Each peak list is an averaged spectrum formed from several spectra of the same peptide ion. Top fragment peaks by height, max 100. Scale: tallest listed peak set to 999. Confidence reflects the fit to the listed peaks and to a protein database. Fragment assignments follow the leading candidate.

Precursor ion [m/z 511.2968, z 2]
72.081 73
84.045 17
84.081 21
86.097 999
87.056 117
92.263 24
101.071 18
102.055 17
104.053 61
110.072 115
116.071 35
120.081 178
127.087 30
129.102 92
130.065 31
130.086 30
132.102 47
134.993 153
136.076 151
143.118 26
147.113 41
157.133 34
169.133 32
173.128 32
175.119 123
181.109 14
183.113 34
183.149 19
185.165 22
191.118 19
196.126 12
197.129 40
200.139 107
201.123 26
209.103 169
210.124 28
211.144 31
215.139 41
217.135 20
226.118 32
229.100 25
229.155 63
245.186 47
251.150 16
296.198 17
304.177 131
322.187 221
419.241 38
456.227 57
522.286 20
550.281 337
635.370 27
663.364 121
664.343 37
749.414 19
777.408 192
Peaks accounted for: 132.102: y(1) +L | 245.186: y(2) +I | 209.103: b(2) +HA | 322.187: b(3) +L | 419.241: b(4) +P | 210.124: b(4)^2 | 550.281: b(5) +M | 663.364: b(6) +I | 777.408: b(7) +N | 304.177: b(3)-18 | 181.109: a(2) | 522.286: a(5) | 635.370: a(6) | 749.414: a(7) | 183.149: int LP-28 | 211.144: int LP | 229.100: int PM | 456.227: int PMIN | 86.097: immonium L/I | 87.056: immonium N | 104.053: immonium M | 110.072: immonium H
First choice: HALPMINIL 99%
Modified residues: none
Molecular formula: C47H80N12O11S
Residues the ladder does not order: H1-A2

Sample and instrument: The sample was obtained from Escherichia coli. Note that fragmentation was by HCD.